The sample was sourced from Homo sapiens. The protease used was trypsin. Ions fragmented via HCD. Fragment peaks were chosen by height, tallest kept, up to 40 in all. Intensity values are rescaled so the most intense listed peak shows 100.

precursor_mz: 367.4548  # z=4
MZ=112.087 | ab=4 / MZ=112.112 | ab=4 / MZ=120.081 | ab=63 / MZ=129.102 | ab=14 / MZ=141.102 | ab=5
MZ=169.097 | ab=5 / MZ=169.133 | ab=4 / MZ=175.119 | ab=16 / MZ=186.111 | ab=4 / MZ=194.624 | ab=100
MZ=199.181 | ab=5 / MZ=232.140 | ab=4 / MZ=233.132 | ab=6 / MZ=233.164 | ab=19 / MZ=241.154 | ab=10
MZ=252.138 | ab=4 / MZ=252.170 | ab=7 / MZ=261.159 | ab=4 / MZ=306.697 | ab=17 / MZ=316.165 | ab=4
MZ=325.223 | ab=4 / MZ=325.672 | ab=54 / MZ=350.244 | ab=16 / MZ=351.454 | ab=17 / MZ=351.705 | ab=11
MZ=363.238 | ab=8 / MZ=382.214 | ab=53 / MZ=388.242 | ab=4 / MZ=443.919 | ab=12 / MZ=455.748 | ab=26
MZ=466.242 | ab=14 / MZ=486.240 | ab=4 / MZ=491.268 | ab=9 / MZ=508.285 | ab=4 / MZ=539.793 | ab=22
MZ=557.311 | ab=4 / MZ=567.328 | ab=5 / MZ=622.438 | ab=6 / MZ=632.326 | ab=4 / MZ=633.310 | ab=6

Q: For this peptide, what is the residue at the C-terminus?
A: Arginine, written R.

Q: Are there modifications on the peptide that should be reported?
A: Yes, the peptide carries oxidation on M1.

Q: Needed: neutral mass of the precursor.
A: Neutral mass = 4 × (m/z − 1.00728) = 1465.790 Da.

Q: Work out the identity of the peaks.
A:
mz,ion
175.12,y1 +R
388.24,y3 +GR
194.62,y3++
252.14,y4++ +D
325.67,y5++ +F
382.21,y6++ +I
455.75,y7++ +F
491.27,y8++ +A
539.79,y9++ +P
557.31,b5
486.24,y4-NH3
632.33,y5-H2O
633.31,y5-NH3
325.22,b3-CH4SO
186.11,b3-H2O++
233.13,a2
351.45,parent-CH4SO++++
141.10,internal PA-CO
169.10,internal PA
233.16,internal FI-CO
261.16,internal FI
316.17,internal PAF
112.09,R-NH3 immonium
120.08,F immonium
351.71,parent-CH4SO++++ isotope

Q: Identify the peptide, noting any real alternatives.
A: M[Oxidation]LKPAFIFDGRR, very high

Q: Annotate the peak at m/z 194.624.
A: The signal at m/z 194.624 corresponds to y3++, namely the last 3 residues (GRR), charge 2+.

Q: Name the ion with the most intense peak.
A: At m/z 194.624 the ion is y3++, which denotes the last 3 residues (GRR), charge 2+.

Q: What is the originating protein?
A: UDP-glucose 6-dehydrogenase (UGDH, O60701), residues 432 to 443.

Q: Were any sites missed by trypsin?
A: No cut occurred after R11, so the count is 1.